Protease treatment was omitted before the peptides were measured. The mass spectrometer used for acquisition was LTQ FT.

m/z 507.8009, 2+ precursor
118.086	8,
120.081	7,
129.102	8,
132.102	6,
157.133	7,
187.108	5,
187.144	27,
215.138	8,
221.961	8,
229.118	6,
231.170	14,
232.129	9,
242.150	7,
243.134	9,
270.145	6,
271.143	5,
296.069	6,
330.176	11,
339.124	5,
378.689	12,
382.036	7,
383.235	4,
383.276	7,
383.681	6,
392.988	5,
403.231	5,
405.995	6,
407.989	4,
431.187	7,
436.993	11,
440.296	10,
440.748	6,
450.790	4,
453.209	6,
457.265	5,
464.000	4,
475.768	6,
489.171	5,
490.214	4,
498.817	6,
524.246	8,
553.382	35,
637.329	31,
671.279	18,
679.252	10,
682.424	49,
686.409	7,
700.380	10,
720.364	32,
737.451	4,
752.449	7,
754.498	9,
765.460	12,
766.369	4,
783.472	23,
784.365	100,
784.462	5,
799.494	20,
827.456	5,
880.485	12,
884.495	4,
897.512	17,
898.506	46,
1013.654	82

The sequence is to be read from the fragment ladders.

From precursor m/z 507.8009 and charge 2+, the neutral mass comes to 1013.587 Da.

b ions, from the N-terminus, starting at a proton (1.007):
b(n) 383.276: +382.269 = a stretch that the mass alone does not identify
b(n) 440.296: +57.020 = G
b(n) 553.382: +113.086 = L/I
b(n) 682.424: +129.042 = E
b(n) 783.472: +101.048 = T
b(n) 897.512: +114.040 = N
The gap from the last b ion to the whole peptide (MH+, less water) is 99.07, which corresponds to V

These singly charged ions give only part of the sequence: <382.269>GLETNV. Mass does not tell L from I, so L stands for either.

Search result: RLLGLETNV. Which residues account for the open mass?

The gap of 382.269 is RLL, calculated 382.269.
Its calculated mass is 1013.587 Da, and the precursor gives 1013.587.

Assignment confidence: secure
Peak assignments: b6 = 682.42 | b5 = 553.38 | b7 = 783.47 | b8 = 897.51 | b7-H2O = 765.46 | b8-NH3 = 880.49 | b4 = 440.30 | y2 = 232.13 | y1 = 118.09 | b3 = 383.28 | b8-NH3(2+) = 440.75 | b7-H2O(2+) = 383.24